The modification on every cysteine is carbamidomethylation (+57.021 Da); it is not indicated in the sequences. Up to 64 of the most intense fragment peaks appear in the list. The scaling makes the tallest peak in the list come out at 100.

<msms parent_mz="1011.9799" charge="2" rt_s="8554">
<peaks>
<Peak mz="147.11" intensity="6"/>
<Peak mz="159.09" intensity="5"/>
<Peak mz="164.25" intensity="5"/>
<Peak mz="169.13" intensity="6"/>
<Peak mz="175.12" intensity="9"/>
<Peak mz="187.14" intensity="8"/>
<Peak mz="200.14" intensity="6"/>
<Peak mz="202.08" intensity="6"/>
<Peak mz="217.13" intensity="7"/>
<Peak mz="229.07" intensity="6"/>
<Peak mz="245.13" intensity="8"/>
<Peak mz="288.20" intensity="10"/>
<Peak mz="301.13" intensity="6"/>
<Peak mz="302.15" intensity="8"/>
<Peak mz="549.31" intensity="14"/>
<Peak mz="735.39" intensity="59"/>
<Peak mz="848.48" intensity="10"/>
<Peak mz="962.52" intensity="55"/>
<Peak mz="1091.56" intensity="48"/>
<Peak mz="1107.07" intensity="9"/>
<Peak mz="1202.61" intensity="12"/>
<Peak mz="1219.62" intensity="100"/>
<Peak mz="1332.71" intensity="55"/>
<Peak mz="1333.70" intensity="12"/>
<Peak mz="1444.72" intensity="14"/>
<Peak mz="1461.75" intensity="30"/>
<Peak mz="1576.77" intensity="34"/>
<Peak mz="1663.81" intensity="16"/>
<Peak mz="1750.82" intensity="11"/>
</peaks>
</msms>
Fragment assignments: 175.12 -> y1 +R | 288.20 -> y2 +L | 549.31 -> y4 +NF | 735.39 -> y5 +W | 848.48 -> y6 +I | 962.52 -> y7 +N | 1091.56 -> y8 +E | 1219.62 -> y9 +Q | 1332.71 -> y10 +I | 1461.75 -> y11 +E | 1576.77 -> y12 +D | 1663.81 -> y13 +S | 1750.82 -> y14 +S | 1202.61 -> y9-NH3 | 1444.72 -> y11-NH3 | 245.13 -> a3 | 202.08 -> NS internal | 301.13 -> WN internal | 159.09 -> immonium W
Top candidate: SANSSDEIQENIWNFLR
Certainty: 0.99
Mods: none
Chemical formula: C87H131N25O31
Calculated monoisotopic mass: 2021.9443 Da
Intensity explained: 87%
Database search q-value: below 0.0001
Order not shown by the fragments: S1-N3, N14-F15

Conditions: Sample organism: Mytilus edulis. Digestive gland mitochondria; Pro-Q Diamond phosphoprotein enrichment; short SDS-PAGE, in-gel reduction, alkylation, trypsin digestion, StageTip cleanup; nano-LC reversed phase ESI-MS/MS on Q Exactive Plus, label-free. Sample conditions: material: digestive gland mitochondria; extract: phosphoprotein enrichment; treatment: hypoxia-reoxygenation (10 min anoxia, 15 min reoxygenation). The digestion used trypsin.